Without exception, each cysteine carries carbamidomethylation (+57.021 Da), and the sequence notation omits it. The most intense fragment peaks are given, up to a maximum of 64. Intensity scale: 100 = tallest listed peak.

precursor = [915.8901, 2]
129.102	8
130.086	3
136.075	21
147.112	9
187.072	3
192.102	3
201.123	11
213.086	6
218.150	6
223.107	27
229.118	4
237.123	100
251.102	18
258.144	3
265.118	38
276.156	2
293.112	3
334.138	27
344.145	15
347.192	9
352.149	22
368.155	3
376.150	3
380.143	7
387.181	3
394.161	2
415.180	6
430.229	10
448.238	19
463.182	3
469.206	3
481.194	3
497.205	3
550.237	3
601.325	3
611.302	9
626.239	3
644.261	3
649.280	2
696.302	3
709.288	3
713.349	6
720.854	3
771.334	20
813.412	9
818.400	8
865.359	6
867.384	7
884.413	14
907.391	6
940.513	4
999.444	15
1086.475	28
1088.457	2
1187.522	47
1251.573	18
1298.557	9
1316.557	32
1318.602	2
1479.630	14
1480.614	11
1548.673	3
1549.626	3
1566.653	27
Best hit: TYSYETSDLCYTAEK
Posterior probability: 99%
Could also be: none
Formula: C79H115N17O31S
Calculated monoisotopic mass: 1829.7666 Da
Mass error: -0.5 ppm
Species: Homo sapiens
Residues whose order the peaks leave open: none
Fragment matches: 129.102 = y1-H2O+; 130.086 = y1-NH3+; 136.075 = imm Y; 147.112 = y1+; 201.123 = int(DL-CO); 223.107 = int(YS-CO); 229.118 = int(DL); 237.123 = a2+; 251.102 = int(YS); 258.144 = y2-H2O+; 265.118 = b2+; 276.156 = y2+; 293.112 = int(YE); 334.138 = b3-H2O+; 347.192 = y3+; 352.149 = b3+; 376.150 = int(YET-H2O); 380.143 = int(SYE); 394.161 = int(YET); 430.229 = y4-H2O+; 448.238 = y4+; 481.194 = int(SYET); 497.205 = b4-H2O+; 611.302 = y5+; 626.239 = b5-H2O+; 644.261 = b5+; 771.334 = y6+; 865.359 = y14++; 867.384 = y7-NH3+; 884.413 = y7+; 999.444 = y8+; 1086.475 = y9+; 1187.522 = y10+; 1298.557 = y11-H2O+; 1316.557 = y11+; 1479.630 = y12+; 1549.626 = y13-NH3+; 1566.653 = y13+

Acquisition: Sample organism: Homo sapiens. Experimental condition: strain: K562; treatment: none (nuclear proteome); extract: nuclear extract, FASP digest; method: label-free, SAX fractionation; fraction: SAX pH 3. Tandem mass spectra were obtained by HCD.